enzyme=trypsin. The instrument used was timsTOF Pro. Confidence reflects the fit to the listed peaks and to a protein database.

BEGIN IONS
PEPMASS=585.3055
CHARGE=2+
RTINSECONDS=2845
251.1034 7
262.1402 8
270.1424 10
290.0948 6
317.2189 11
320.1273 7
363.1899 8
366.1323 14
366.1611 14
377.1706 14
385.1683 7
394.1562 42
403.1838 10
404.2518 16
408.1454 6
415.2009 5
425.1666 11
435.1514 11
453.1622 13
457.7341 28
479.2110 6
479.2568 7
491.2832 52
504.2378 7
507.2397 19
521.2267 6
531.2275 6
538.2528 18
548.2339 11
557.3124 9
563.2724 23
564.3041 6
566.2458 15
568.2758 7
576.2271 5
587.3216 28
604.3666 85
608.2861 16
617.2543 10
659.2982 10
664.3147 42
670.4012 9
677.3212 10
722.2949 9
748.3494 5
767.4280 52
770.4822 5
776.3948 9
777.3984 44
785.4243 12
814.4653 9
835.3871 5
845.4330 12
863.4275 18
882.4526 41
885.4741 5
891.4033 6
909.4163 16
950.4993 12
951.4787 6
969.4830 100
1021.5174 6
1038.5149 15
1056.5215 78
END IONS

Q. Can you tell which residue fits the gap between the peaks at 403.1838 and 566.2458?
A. The peaks are 163.0620 apart, matching tyrosine (Y) with residue mass 163.0633.

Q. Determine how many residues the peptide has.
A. 11 amino acid residues.

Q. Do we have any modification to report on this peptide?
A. None.

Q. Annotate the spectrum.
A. [(317.2189, "y3"), (404.2518, "y4"), (491.2832, "y5"), (604.3666, "y6"), (767.4280, "y7"), (882.4526, "y8"), (969.4830, "y9"), (1056.5215, "y10"), (403.1838, "b4"), (566.2458, "b5"), (951.4787, "y9-H2O"), (1038.5149, "y10-H2O"), (270.1424, "b3-H2O"), (385.1683, "b4-H2O"), (548.2339, "b5-H2O"), (748.3494, "b7-H2O"), (835.3871, "b8-H2O"), (538.2528, "a5"), (366.1323, "internal-SDY"), (453.1622, "internal-SSDY"), (479.2110, "internal-SDYL")]

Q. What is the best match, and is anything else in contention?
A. LSSDYLSSLGK - confident, 99%

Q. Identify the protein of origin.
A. Uncharacterized protein (EDS130_LOCUS31956, A0A815FHC8, Adineta ricciae), residues 215 to 225 (not unique: other genes encoding it, 1).

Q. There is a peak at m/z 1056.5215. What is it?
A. mz=1056.5215; ion=y10; description=the last 10 residues (SSDYLSSLGK), charge 1+